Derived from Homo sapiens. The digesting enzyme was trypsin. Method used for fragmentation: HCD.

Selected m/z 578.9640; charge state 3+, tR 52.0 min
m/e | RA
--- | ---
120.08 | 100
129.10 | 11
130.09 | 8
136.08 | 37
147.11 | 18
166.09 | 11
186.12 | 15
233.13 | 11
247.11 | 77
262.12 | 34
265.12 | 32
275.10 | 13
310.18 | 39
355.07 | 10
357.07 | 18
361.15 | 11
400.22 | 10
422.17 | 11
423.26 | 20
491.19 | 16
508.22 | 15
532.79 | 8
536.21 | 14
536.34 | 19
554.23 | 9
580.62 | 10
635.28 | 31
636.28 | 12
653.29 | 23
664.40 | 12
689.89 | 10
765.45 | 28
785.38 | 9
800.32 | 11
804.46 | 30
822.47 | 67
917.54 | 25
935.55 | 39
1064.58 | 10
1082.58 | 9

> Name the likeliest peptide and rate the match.
  EYFNVM[Oxidation]LGTQLLYK [confident]

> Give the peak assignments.
immonium F at 120.08 | y1-H2O at 129.10 | y1-NH3 at 130.09 | immonium Y at 136.08 | y1 at 147.11 | int. FN at 262.12 | a2 at 265.12 | b2-H2O at 275.10 | y2 at 310.18 | int. LGTQ at 400.22 | b3-H2O at 422.17 | y3 at 423.26 | int. FNVM[Oxidation] at 508.22 | y9-H2O^2+ at 532.79 | b4-H2O at 536.21 | y4 at 536.34 | b4 at 554.23 | b5-H2O at 635.28 | b5 at 653.29 | y5 at 664.40 | y6 at 765.45 | b6 at 800.32 | y7-H2O at 804.46 | y7 at 822.47 | y8-H2O at 917.54 | y8 at 935.55 | y9-H2O at 1064.58

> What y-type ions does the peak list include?
y1, y2, y3, y4, y5, y6, y7 and y8.

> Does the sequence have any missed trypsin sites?
No missed sites.